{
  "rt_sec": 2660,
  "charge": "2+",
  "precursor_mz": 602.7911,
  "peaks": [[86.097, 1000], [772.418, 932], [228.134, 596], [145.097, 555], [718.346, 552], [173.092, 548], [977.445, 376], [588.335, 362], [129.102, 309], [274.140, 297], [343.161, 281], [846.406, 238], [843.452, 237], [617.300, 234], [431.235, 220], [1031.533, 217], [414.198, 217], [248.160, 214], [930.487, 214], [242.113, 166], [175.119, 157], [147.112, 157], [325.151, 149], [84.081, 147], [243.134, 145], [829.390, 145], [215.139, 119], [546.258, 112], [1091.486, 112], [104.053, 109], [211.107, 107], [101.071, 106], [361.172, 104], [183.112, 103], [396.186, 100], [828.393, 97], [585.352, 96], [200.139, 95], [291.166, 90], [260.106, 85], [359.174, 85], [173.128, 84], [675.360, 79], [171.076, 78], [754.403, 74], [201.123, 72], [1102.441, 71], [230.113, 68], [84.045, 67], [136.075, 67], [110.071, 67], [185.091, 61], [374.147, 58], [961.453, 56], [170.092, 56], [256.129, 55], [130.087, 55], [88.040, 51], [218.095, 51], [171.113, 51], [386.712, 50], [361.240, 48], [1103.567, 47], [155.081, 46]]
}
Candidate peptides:
1) INMQTADQQR (high, 99%)
PTMs: none; Calculated mass: 1203.5666 Da; Error: +0.9 ppm; Intensity explained: 38%; Bonds covered: 8 of 9; Observed mass: 1203.568 Da; Residues the ladder does not order: none
Labelled peaks:
  84.05 Imm-Q-NH3
  86.10 Imm-L/I
  88.04 Imm-D
  101.07 Imm-Q
  104.05 Imm-M
  175.12 y1
  200.14 a2
  211.11 b2-NH3
  228.13 b2
  359.17 b3
  374.15 NMQ internal
  431.24 y3
  546.26 y4
  617.30 y5
  718.35 y6
  828.39 y7-H2O
  846.41 y7
  977.45 y8
  1091.49 y9

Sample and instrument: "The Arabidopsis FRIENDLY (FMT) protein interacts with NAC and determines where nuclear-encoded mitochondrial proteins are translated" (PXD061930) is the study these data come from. The biological material was derived from Arabidopsis thaliana. Protein cleavage by trypsin. Acquisition instrument: Q Exactive Plus.